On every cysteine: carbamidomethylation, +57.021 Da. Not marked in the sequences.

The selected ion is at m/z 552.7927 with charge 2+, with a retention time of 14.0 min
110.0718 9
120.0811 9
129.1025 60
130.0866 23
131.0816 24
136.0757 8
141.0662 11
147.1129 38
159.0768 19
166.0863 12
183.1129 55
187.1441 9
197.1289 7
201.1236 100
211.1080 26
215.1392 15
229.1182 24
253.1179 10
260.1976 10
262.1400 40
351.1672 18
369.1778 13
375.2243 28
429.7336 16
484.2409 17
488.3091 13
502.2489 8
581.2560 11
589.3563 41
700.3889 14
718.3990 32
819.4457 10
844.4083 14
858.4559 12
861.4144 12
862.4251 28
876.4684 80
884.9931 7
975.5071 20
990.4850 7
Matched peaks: {"147.1129": "y1", "262.1400": "y2", "375.2243": "y3", "488.3091": "y4", "589.3563": "y5", "718.3990": "y6", "819.4457": "y7", "876.4684": "y8", "229.1182": "b2", "129.1025": "y1-H2O", "130.0866": "y1-NH3", "700.3889": "y6-H2O", "858.4559": "y8-H2O", "429.7336": "y8-H2O++", "211.1080": "b2-H2O", "369.1778": "b4-H2O", "201.1236": "a2", "131.0816": "GT-CO internal", "141.0662": "GT-H2O internal", "159.0768": "GT internal", "187.1441": "TL-CO internal", "197.1289": "TL-H2O internal", "215.1392": "TL internal"}
Assignment: EVGTETLIDK (almost certain, 99%)
Modified residues: none
Calculated monoisotopic mass: 1103.5710 Da
Explained intensity: 72%
Bond coverage: 8 of 9
From protein: Hydroxymethylglutaryl-CoA synthase (ERG13, P54839)
Residues: 123-132
Species: Saccharomyces cerevisiae
Cleavage: one end was not made by the enzyme

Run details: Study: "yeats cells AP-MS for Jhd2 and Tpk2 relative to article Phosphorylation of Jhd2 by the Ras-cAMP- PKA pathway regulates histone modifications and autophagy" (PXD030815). Sample: Saccharomyces cerevisiae. Recorded for this sample: material: affinity-purified protein complexes from cell lysate; medium: YPD rich medium; time: grown to OD600 1.0; extract: anti-FLAG or IgG bead affinity purification, on-bead trypsin digest. The protease used was trypsin. Instrument and fragmentation method: Q Exactive HF, HCD.